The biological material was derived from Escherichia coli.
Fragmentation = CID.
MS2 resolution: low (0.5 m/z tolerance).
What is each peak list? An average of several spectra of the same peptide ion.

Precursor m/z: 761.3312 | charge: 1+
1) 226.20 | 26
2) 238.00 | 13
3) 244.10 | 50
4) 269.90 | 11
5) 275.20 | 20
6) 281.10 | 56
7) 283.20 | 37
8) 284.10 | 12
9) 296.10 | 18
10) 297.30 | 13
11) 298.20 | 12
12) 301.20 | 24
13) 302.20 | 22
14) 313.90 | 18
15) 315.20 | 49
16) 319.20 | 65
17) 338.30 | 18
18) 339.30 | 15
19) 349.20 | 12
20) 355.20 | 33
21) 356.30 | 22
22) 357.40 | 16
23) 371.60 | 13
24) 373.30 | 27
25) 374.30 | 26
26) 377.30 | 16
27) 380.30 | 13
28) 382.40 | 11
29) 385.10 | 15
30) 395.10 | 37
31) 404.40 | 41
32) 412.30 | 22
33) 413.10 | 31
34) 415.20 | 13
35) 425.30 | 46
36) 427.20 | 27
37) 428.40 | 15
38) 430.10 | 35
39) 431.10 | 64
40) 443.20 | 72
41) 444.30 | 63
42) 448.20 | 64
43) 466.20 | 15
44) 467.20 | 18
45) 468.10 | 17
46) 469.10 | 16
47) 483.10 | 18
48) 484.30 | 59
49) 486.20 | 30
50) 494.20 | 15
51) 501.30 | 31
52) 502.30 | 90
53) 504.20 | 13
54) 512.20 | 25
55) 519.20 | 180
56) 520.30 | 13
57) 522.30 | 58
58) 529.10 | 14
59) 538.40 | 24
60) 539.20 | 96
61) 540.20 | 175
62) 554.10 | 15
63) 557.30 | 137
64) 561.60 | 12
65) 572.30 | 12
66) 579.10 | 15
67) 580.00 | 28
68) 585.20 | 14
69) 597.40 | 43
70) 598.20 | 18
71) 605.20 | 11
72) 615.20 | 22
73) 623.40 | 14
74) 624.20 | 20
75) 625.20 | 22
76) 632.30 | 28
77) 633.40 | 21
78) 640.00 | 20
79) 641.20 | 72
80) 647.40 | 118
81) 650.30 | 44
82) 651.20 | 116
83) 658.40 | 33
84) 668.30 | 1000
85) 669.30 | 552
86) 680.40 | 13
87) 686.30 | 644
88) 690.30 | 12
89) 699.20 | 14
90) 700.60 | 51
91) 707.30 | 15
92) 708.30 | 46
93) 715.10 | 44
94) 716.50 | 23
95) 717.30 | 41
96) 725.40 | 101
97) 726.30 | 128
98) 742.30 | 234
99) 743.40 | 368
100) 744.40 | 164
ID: ELAENEG, probability 99%
Modified residues: none | Elemental formula: C30H48N8O15 | Calculated monoisotopic mass: 760.3239 Da | Source protein: Dual-action ribosomal maturation protein DarP (darP, P0A8X0) | Taxon: Escherichia coli
Fragment annotation:
| m/z | ion |
|---|---|
| 519.20 | y5 |
| 520.30 | y5 isotope |
| 539.20 | b5-18 |
| 557.30 | b5 |
| 668.30 | b6-18 |
| 669.30 | b6-18 isotope |
| 686.30 | b6 |
| 743.40 | precursor-18 |